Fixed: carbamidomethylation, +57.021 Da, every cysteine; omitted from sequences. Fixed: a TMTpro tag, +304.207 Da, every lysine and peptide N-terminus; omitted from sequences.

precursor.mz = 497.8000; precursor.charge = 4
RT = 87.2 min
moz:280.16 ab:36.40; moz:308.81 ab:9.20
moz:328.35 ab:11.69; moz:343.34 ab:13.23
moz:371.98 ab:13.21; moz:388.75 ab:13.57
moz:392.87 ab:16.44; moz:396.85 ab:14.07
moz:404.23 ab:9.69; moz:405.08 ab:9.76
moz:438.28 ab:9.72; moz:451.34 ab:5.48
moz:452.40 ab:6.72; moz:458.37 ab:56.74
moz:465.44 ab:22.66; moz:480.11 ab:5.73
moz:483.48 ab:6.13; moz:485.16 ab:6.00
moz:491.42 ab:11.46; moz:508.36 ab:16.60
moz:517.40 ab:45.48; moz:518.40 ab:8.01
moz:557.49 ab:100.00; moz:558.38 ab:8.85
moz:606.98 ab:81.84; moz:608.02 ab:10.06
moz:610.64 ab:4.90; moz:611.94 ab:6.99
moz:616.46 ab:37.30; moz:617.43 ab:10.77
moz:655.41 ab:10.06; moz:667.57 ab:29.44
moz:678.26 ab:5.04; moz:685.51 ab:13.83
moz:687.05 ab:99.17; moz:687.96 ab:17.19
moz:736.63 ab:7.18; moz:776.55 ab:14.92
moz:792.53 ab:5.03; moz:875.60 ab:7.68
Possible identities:
- VLVCVLAHHFGK | high, 99%
Modified residues: only the fixed ones
Formula: C80[13C]14H152N20[15N]4O20S
Mass error: +1.1 ppm
Intensity explained: 77%
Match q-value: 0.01
Protein match: Hemoglobin subunit beta (HBB, P68871)
Position in protein: 110-121
Precursor neutral mass: 1987.171 Da
Order not shown by the fragments: L6-A7
Fragment annotation:
moz:280.16 ab:36.40 assignment:?; moz:308.81 ab:9.20 assignment:?
moz:328.35 ab:11.69 assignment:y3^2+; moz:343.34 ab:13.23 assignment:?
moz:371.98 ab:13.21 assignment:y7^3+; moz:388.75 ab:13.57 assignment:?
moz:392.87 ab:16.44 assignment:?; moz:396.85 ab:14.07 assignment:y4^2+
moz:404.23 ab:9.69 assignment:b1; moz:405.08 ab:9.76 assignment:y8^3+
moz:438.28 ab:9.72 assignment:?; moz:451.34 ab:5.48 assignment:y1
moz:452.40 ab:6.72 assignment:?; moz:458.37 ab:56.74 assignment:y9^3+
moz:465.44 ab:22.66 assignment:y5^2+; moz:480.11 ab:5.73 assignment:?
moz:483.48 ab:6.13 assignment:?; moz:485.16 ab:6.00 assignment:?
moz:491.42 ab:11.46 assignment:y10^3+ or y2-17; moz:508.36 ab:16.60 assignment:y2
moz:517.40 ab:45.48 assignment:b2; moz:518.40 ab:8.01 assignment:b2 isotope
moz:557.49 ab:100.00 assignment:y7^2+; moz:558.38 ab:8.85 assignment:?
moz:606.98 ab:81.84 assignment:y8^2+; moz:608.02 ab:10.06 assignment:?
moz:610.64 ab:4.90 assignment:?; moz:611.94 ab:6.99 assignment:?
moz:616.46 ab:37.30 assignment:b3; moz:617.43 ab:10.77 assignment:b3 isotope
moz:655.41 ab:10.06 assignment:y3; moz:667.57 ab:29.44 assignment:b9^2+
moz:678.26 ab:5.04 assignment:?; moz:685.51 ab:13.83 assignment:?
moz:687.05 ab:99.17 assignment:y9^2+; moz:687.96 ab:17.19 assignment:?
moz:736.63 ab:7.18 assignment:y10^2+; moz:776.55 ab:14.92 assignment:b4
moz:792.53 ab:5.03 assignment:y4; moz:875.60 ab:7.68 assignment:b5

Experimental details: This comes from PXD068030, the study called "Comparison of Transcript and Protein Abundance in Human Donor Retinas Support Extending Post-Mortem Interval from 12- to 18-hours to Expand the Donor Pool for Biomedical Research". Taxonomy: Homo sapiens. Sample details: material: retina (macular punch inferior to fovea); mixed in multiplex: post-mortem interval 12 h and 18 h, 7 donors; fraction: high pH fraction 50% acetonitrile. Digested with trypsin. For these measurements the instrument was Orbitrap Eclipse and fragmentation was done by CID. Low-resolution MS/MS; allow 0.5 m/z on fragment masses.